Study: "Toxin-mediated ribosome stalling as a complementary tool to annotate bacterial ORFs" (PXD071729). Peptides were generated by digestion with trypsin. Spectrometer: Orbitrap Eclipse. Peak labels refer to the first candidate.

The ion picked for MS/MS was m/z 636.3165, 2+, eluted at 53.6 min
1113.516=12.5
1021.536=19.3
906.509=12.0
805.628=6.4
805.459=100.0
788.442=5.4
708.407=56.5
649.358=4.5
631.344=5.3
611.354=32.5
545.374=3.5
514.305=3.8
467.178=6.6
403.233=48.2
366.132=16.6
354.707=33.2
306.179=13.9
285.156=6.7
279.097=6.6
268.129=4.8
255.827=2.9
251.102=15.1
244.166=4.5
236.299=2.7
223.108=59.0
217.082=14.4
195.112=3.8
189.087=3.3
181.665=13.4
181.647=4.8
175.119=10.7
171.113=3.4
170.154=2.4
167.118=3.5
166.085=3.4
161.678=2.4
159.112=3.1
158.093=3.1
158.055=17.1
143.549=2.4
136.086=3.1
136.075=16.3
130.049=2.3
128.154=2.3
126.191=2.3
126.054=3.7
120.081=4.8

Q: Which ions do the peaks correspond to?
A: 175.12: y1; 514.31: y4; 611.35: y5; 306.18: y5^2; 708.41: y6; 354.71: y6^2; 805.46: y7; 403.23: y7^2; 906.51: y8; 1021.54: y9; 251.10: b2; 366.13: b3; 467.18: b4; 158.09: y1-17; 223.11: a2; 167.12: int. PP-28; 189.09: int. DT-28; 195.11: int. PP; 217.08: int. DT; 279.10: int. YD; 631.34: int. PPPPIE; 136.08: imm(Y)

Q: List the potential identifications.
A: SYDTPPPPIER
Confidence: very strong
Runners-up: n/a